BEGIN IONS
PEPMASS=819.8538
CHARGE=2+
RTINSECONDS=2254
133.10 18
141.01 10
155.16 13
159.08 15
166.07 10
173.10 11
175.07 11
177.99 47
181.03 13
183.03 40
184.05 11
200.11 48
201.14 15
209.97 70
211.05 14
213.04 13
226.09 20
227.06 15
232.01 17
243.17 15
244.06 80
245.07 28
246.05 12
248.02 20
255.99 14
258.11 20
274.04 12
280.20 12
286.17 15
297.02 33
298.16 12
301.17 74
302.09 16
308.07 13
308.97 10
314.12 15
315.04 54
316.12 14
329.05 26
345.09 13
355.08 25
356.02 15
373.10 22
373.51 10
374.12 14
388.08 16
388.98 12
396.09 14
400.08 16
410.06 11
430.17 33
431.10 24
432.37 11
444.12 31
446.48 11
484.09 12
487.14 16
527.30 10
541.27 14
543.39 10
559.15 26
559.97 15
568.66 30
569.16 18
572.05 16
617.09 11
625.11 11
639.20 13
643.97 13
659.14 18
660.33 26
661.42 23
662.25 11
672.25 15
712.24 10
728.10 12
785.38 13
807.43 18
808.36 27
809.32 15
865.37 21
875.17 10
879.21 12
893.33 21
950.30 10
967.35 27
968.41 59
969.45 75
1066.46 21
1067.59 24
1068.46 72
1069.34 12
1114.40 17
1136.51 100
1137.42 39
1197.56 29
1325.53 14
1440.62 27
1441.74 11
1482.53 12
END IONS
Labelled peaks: 183.03 b2-NH3 | 200.11 b2 | 226.09 y2-H2O | 244.06 y2 | 297.02 b3-H2O | 301.17 y3 | 315.04 b3 | 430.17 y4 | 444.12 b4 | 559.15 y5 | 660.33 y6 | 672.25 b6 | 807.43 y7 | 950.30 y8-NH3 | 967.35 y8 | 1066.46 y9
Best hit: AQDQ(+0.98)EVC(+57.02)FTEEGPK, 80% or AQ(+0.98)DQEVC(+57.02)FTEEGPK, 15%
These differ only in where the modification sits.

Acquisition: Cleavage enzyme: trypsin. Dissociation method: HCD. Fragment m/z values are accurate only to about 0.5.